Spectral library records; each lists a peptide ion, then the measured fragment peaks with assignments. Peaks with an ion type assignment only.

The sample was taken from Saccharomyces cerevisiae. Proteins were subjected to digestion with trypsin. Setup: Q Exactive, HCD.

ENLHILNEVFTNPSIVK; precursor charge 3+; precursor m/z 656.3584
147.112 ... 22.6 (y1)
494.233 ... 17.1 (b4)
543.348 ... 62.1 (y5)
607.321 ... 22.4 (b5)
720.398 ... 14.9 (b6)
758.441 ... 52.3 (y7)
905.506 ... 100.0 (y8)
963.487 ... 76.4 (b8)
Assignment confidence: firm, 99%

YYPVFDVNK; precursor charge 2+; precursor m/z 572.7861
84.081 ... 8.4 (imm(K-NH3))
88.039 ... 5.2 (imm(D))
120.081 ... 26.2 (imm(F))
129.102 ... 29.8 (y1-H2O)
136.075 ... 100.0 (imm(Y))
147.112 ... 23.6 (y1)
169.133 ... 18.3 (int(PV-CO))
197.127 ... 9.7 (int(PV))
244.127 ... 5.0 (y2-NH3)
261.155 ... 14.1 (y2)
299.138 ... 59.7 (a2)
327.131 ... 6.3 (b2)
409.723 ... 9.5 (y7^2)
459.223 ... 8.2 (int(PVFD))
475.250 ... 5.4 (y4)
622.316 ... 25.4 (y5)
721.382 ... 6.0 (y6)
818.437 ... 42.7 (y7)
Assignment confidence: firm, 99%

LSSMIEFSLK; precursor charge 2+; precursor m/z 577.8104
84.081 ... 4.5 (imm(K-NH3))
86.097 ... 100.0 (imm(L/I))
104.053 ... 4.5 (imm(M))
120.081 ... 2.0 (imm(F))
129.102 ... 5.9 (y1-H2O)
130.086 ... 1.5 (y1-NH3)
147.112 ... 10.7 (y1)
173.128 ... 35.0 (a2)
175.071 ... 1.5 (int(SS))
183.112 ... 7.2 (b2-H2O)
191.085 ... 6.9 (int(SM-CO))
201.123 ... 24.9 (b2)
219.079 ... 6.2 (int(SM))
243.133 ... 3.8 (int(IE))
260.195 ... 4.9 (y2)
270.144 ... 15.2 (b3-H2O)
288.154 ... 4.0 (b3)
306.111 ... 1.6 (int(SSM))
347.228 ... 10.7 (y3)
401.185 ... 1.6 (b4-H2O)
419.195 ... 1.7 (b4)
468.745 ... 2.1 (y8-H2O^2)
494.295 ... 16.1 (y4)
623.339 ... 19.4 (y5)
736.422 ... 24.6 (y6)
867.463 ... 8.7 (y7)
954.492 ... 34.1 (y8)
1023.510 ... 2.0 (y9-H2O)
1041.525 ... 22.4 (y9)
Assignment confidence: firm, 99%